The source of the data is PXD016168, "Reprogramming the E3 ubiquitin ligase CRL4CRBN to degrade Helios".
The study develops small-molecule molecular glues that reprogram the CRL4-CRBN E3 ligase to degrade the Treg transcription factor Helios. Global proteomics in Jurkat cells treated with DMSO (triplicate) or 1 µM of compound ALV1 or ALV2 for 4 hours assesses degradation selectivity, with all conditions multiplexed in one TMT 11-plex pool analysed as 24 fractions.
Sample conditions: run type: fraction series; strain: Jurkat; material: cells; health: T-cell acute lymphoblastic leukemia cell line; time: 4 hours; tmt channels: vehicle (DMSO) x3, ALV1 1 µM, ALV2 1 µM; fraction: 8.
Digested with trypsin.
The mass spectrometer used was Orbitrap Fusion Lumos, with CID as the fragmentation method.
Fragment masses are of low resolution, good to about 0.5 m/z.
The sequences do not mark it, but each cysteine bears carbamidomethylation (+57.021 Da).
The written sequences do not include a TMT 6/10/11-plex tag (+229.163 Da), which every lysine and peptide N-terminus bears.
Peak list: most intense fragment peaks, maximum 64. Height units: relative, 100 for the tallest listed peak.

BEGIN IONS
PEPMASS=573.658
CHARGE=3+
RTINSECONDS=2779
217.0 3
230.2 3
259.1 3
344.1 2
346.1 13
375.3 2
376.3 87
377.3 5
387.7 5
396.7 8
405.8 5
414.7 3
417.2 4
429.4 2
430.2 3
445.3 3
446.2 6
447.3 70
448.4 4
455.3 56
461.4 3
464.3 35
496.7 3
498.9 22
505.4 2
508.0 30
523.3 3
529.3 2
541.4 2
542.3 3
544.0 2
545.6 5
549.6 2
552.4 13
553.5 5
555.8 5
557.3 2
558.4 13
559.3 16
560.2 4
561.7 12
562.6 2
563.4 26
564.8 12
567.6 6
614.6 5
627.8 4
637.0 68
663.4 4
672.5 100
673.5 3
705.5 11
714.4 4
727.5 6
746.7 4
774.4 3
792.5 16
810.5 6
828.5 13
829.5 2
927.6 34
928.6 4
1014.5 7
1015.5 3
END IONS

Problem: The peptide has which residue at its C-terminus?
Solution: Lysine, symbol K.

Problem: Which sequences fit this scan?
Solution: TVEPATVSEEAK, 0.99

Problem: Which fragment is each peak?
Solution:
y_1	376.3
y_1 iso1	377.3
y_5(2+)	396.7
y_2-H2O	429.4
y_6(2+)	446.2
y_2	447.3
y_2 iso1	448.4
b_7-H2O(2+)	455.3
b_7(2+)	464.3
b_8-H2O(2+)	498.9
b_8(2+)	508.0
b_3-H2O	541.4
y_3-H2O	558.4
b_3	559.3
b_3 iso1	560.2
b_9-H2O(2+)	563.4
b_10(2+)	637.0
b_11(2+)	672.5
y_4	705.5
b_5	727.5
y_5-H2O	774.4
y_5	792.5
b_6-H2O	810.5
b_6	828.5
b_6 iso1	829.5
b_7	927.6
b_7 iso1	928.6
b_8	1014.5
b_8 iso1	1015.5